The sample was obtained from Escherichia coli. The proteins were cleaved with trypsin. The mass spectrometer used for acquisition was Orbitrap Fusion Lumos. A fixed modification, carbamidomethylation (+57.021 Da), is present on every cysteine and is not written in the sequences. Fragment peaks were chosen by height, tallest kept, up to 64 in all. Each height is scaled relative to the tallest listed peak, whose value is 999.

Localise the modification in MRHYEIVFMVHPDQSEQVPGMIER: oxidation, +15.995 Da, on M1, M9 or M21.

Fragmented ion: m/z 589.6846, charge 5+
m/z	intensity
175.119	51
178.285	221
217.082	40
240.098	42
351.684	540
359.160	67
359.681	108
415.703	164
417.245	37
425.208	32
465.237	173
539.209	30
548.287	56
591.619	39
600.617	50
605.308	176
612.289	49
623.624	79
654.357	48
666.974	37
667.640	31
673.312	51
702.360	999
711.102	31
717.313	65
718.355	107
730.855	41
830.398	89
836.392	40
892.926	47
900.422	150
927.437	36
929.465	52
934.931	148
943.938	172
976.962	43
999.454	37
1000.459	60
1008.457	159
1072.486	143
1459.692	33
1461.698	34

So it is M9: MRHYEIVFM[Oxidation]VHPDQSEQVPGMIER. The assignment to M9 agrees with b6++ at 415.703, b7++ at 465.237 and b6 at 830.398, while the assignment to M1 does not. There is a fit between y6++ at 351.684, y5 at 605.308 and y6 at 702.360 and M9, and none between y6++ at 351.684, y5 at 605.308 and y6 at 702.360 and M21.

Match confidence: 99%
Labelled peaks: {"702.360": "y6", "351.684": "y6++", "605.308": "y5", "465.237": "b7++", "943.938": "b15++", "415.703": "b6++", "1008.457": "b16++", "900.422": "b14++", "934.931": "y16++", "1072.486": "b17++", "830.398": "b6", "623.624": "y16+++", "359.160": "b5++", "717.313": "b5", "548.287": "y4", "929.465": "b7", "175.119": "y1", "600.617": "b14+++", "612.289": "b9++", "217.082": "internal SE", "836.392": "b13++", "999.454": "b16-H2O++", "417.245": "y3", "1459.692": "b11", "425.208": "b3"}